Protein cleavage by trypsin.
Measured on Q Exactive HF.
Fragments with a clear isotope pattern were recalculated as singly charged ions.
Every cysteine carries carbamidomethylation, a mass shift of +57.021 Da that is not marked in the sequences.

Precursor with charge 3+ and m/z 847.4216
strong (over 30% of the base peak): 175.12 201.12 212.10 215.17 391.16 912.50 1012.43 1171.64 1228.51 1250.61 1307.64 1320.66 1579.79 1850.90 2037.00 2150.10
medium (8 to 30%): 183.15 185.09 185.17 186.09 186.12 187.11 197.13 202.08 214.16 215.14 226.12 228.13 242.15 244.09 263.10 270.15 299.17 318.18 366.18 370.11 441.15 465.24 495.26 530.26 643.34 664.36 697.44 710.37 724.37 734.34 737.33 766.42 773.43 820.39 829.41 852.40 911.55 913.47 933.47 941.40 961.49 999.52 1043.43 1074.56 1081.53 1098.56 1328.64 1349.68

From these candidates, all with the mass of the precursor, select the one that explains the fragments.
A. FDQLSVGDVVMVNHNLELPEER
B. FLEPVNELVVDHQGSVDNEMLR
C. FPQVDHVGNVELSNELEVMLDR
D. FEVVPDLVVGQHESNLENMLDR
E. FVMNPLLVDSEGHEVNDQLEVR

Pick A, FDQLSVGDVVMVNHNLELPEER.

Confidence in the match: secure, 99%
Matched peaks:
175.12,y1
530.26,y4
643.34,y5
999.52,y8
1250.61,y10
1349.68,y11
1579.79,y13
1850.90,y16
2037.00,y18
2150.10,y19
263.10,b2
391.16,b3